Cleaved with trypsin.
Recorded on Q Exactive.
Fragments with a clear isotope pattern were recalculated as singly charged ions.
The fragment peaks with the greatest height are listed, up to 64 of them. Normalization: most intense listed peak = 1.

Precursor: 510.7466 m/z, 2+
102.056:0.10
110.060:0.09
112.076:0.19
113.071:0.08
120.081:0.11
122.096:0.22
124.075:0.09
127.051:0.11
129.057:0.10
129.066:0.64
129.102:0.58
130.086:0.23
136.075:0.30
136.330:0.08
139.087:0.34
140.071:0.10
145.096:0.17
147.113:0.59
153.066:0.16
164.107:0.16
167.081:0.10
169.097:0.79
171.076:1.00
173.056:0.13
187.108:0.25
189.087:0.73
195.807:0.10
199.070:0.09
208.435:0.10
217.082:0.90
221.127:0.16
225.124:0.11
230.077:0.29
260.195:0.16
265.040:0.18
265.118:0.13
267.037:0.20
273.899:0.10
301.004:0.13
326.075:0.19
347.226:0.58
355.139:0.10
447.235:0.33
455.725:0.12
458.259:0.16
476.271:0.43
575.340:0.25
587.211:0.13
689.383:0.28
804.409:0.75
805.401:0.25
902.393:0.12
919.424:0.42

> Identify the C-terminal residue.
K, lysine.

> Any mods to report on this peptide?
Modifications to report: none.

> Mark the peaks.
147.113,y1 +K
260.195,y2 +L
347.226,y3 +S
476.271,y4 +E
575.340,y5 +V
689.383,y6 +N
804.409,y7 +D
217.082,b2 +TD
129.102,y1-H2O
130.086,y1-NH3
458.259,y4-H2O
199.070,b2-H2O
189.087,a2
230.077,internal DN
102.056,imm E

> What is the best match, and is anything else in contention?
* TDDNVESLK: 0.99

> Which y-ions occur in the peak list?
y1, y2, y3, y4, y5, y6 and y7.

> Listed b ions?
b2.

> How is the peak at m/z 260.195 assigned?
The peak at m/z 260.195 comes from y2, that is, the last 2 residues (LK), charge 1+.

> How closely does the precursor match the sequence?
Expected m/z 510.7458; deviation +1.5 ppm.